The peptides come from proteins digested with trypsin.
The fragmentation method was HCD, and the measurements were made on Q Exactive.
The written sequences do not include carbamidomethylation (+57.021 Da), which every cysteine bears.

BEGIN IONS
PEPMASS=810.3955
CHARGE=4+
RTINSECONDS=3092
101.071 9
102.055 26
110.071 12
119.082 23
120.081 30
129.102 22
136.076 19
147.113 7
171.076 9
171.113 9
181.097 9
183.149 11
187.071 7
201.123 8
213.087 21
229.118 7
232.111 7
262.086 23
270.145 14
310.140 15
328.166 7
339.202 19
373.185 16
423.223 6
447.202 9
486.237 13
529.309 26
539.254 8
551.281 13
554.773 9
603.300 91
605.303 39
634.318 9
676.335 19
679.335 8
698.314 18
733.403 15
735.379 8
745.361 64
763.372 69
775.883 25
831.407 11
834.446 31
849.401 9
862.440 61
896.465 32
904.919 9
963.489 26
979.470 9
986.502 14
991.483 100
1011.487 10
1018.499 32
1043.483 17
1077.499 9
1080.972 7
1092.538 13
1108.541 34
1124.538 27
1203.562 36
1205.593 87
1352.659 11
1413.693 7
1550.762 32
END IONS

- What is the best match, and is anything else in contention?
  RYLGDASVEPDPLQM(+15.99)PTFPPDYGFPERK
Confidence in the match: 99%

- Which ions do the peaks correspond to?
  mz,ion
147.113,y1 +K
529.309,y4 +PER
733.403,y6 +GF
896.465,y7 +Y
1011.487,y8 +D
1108.541,y9 +P
554.773,y9 2+
1205.593,y10 +P
603.300,y10 2+
1352.659,y11 +F
1550.762,y13 +PT
775.883,y13 2+
849.401,y14 2+ +M(+15.99)
1018.499,y17 2+ +PLQ
679.335,y17 3+
1124.538,y19 2+ +PD
605.303,b5
676.335,b6 +A
763.372,b7 +S
862.440,b8 +V
991.483,b9 +E
1203.562,b11 +PD
1413.693,b13 +PL
129.102,y1-H2O
904.919,y15-NH3 2+
986.502,y17-CH4SO 2+
1092.538,y19-CH4SO 2+
745.361,b7-H2O
373.185,b7-H2O 2+
735.379,a7
834.446,a8
963.489,a9
171.113,int LG
187.071,int DA
201.123,int VE-CO
213.087,int PD
229.118,int VE
310.140,int PDP
339.202,int PLQ
423.223,int PDPL
486.237,int PLQM(+15.99)
551.281,int PDPLQ
698.314,int PDPLQM(+15.99)
101.071,immonium Q
102.055,immonium E
120.081,immonium F
136.076,immonium Y

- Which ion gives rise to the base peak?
  m/z 991.483 is b9: the first 9 residues (RYLGDASVE), charge 1+.

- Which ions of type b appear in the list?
  b5, b6, b7, b8, b9, b11 and b13.

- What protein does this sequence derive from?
  NADH dehydrogenase [ubiquinone] 1 beta subcomplex subunit 7 (NDUFB7, P17568), residues 8 to 35.